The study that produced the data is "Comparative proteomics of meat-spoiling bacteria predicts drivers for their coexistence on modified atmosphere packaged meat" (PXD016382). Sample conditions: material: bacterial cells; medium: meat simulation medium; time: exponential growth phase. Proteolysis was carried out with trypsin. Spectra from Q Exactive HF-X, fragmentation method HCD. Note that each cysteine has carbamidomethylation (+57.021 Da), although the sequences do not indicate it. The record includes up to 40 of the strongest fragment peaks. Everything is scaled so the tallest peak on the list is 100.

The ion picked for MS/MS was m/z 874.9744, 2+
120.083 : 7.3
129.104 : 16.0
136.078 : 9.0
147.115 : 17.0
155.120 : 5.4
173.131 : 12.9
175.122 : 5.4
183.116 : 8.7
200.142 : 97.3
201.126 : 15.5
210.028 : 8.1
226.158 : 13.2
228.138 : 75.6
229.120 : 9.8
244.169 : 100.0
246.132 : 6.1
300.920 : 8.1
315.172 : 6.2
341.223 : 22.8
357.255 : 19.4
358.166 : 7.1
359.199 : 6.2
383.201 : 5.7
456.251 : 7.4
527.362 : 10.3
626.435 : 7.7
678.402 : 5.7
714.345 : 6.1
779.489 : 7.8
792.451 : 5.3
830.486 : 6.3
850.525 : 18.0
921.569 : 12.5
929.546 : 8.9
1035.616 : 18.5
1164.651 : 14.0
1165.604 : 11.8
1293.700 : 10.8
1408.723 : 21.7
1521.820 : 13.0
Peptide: NILDEENAAH[+15.9949]VGIIPK
Reliability: 90%
Formula: C76H125N21O26
Calculated mass: 1747.9105 Da
Mass error: +13.6 ppm
Matched intensity: 81%
Bond coverage: 13 of 15
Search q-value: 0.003
Order not fixed by the main ion series: N1-I2, G12-I13
Peak labels: y2 (244.169); a2 (200.142); b2 (228.138); b3 (341.223); y13 (1408.723); y3 (357.255); y10 (1035.616); y8 (850.525); y1 (147.115); y1-H2O (129.104); internal LD-CO (201.126); y11 (1164.651); y2-H2O (226.158); y14 (1521.820); y9 (921.569); y12 (1293.700); y5 (527.362); internal LD (229.120); y7 (779.489); y6 (626.435); b4 (456.251); internal LDE (358.166); b6 (714.345)